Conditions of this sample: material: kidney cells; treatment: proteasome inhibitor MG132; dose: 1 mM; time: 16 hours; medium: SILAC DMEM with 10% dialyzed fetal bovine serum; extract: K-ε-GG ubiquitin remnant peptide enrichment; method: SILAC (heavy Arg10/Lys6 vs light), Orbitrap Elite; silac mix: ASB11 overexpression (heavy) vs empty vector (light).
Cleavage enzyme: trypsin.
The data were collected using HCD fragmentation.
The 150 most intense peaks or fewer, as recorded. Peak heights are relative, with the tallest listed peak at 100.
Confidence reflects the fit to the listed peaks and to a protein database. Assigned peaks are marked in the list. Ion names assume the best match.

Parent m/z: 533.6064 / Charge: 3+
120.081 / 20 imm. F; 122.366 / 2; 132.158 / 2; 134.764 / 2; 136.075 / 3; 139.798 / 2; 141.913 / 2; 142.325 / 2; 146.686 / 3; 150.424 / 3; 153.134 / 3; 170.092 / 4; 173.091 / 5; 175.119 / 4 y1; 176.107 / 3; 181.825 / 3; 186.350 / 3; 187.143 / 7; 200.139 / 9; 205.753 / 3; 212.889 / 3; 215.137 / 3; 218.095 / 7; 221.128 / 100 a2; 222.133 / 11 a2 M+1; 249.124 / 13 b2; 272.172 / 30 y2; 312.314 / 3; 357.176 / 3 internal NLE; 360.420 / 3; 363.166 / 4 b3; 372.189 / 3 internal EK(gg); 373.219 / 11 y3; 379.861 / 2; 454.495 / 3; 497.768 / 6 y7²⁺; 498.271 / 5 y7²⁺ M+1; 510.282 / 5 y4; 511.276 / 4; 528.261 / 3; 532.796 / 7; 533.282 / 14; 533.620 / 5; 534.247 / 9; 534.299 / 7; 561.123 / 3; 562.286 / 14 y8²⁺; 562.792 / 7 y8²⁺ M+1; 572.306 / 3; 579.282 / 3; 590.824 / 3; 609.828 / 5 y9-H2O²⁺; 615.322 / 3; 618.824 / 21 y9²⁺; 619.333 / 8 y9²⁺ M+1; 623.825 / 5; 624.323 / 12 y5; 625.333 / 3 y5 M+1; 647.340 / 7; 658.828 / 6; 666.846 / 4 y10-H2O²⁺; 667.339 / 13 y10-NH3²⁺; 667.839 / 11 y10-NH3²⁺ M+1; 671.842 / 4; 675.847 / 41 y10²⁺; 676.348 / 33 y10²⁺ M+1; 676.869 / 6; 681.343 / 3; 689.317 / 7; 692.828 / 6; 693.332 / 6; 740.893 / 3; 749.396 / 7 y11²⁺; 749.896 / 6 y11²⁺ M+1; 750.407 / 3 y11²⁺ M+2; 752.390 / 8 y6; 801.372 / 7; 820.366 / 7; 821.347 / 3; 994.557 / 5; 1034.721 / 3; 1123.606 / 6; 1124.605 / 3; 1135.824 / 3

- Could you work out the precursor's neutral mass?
  Mass (neutral) 1597.797 Da, computed as (m/z − 1.00728) × 3.

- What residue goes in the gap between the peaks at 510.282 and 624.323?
  Between the peaks lies a gap of 114.041, matching asparagine (N), for which the residue mass is 114.043.

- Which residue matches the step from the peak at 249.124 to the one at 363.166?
  A gap of 114.042 fits asparagine (N), residue mass 114.043.

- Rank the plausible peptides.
  TFNLEK(gg)QNHTPR, confident

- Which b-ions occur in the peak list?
  b2 and b3.